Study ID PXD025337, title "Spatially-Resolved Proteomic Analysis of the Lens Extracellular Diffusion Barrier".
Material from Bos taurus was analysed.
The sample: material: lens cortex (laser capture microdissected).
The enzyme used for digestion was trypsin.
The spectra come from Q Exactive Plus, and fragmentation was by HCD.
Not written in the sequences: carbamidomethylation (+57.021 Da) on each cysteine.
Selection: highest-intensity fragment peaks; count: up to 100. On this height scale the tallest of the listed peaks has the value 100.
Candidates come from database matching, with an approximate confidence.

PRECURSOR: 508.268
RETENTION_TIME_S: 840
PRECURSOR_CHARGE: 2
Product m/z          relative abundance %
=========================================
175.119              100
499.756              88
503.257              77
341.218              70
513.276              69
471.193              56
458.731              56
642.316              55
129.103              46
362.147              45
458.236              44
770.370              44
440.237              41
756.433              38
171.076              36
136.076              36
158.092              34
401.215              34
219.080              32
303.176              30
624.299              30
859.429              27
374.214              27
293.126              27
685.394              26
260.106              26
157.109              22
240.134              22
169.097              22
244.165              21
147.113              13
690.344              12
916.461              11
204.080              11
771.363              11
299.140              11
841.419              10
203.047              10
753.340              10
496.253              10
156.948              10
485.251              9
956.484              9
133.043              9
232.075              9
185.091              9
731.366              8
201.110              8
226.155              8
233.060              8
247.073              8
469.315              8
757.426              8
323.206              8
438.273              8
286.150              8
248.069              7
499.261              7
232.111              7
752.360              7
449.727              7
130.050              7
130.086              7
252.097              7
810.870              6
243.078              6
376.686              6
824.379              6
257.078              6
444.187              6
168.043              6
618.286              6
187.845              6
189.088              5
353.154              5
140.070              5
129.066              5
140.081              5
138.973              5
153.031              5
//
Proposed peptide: RQLDEQAR
Estimated confidence: very high
Elemental formula: C40H70N16O15
Calculated mass: 1014.5207 Da
Intensity explained: 39%
Bond coverage: 7 of 7
Assigned peaks: 157.109 = y1-H2O; 158.092 = y1-NH3; 175.119 = y1; 374.214 = y3; 376.686 = b6-H2O²⁺; 485.251 = y4-H2O; 496.253 = b4-NH3; 499.261 = parent-H2O²⁺; 499.756 = parent-NH3²⁺; 503.257 = y4; 513.276 = b4; 618.286 = y5; 624.299 = b5-H2O; 642.316 = b5; 731.366 = y6; 752.360 = b6-H2O; 753.340 = b6-NH3; 770.370 = b6; 824.379 = b7-NH3; 841.419 = b7; 859.429 = y7